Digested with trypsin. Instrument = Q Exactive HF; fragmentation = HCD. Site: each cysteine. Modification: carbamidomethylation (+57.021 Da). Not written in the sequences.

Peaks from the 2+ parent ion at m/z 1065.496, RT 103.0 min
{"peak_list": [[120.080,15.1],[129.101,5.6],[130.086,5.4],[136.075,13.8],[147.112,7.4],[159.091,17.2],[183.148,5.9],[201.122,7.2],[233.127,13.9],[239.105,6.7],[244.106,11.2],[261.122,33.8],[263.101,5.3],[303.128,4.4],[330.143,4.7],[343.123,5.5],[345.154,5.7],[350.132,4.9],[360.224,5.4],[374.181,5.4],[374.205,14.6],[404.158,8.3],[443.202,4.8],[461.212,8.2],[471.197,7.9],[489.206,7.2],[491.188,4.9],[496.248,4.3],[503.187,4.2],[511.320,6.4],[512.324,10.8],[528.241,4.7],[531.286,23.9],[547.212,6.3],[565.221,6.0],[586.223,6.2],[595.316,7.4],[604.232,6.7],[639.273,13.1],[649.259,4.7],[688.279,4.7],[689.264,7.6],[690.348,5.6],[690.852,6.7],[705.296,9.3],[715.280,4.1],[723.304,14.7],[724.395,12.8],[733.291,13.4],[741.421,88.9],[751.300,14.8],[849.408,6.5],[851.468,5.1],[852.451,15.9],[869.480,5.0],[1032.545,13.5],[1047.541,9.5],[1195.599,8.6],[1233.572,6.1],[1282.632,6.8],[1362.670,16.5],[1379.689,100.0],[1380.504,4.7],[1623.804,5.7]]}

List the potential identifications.
FDSGTGWPSYYQPIGNNVK
Confidence in the match: confident

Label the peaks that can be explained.
120.080 imm F
129.101 y1-H2O
130.086 y1-NH3
136.075 imm Y
147.112 y1
159.091 imm W
244.106 int(GW)
263.101 b2
303.128 int(SGTG)
345.154 int(TGW)
350.132 b3
360.224 y3
496.248 int(PIGNN)
531.286 y5
547.212 b6-H2O
565.221 b6
595.316 int(PIGNNV)
639.273 int(PSYYQ)
690.348 y12²⁺
690.852 y12²⁺ iso1
723.304 a7
724.395 y7-NH3
733.291 b7-H2O
741.421 y7
751.300 b7
852.451 y8-NH3
869.480 y8
1032.545 y9
1195.599 y10
1282.632 y11
1362.670 y12-NH3
1379.689 y12

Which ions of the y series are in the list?
y1, y3, y5, y7, y8, y9, y10, y11 and y12.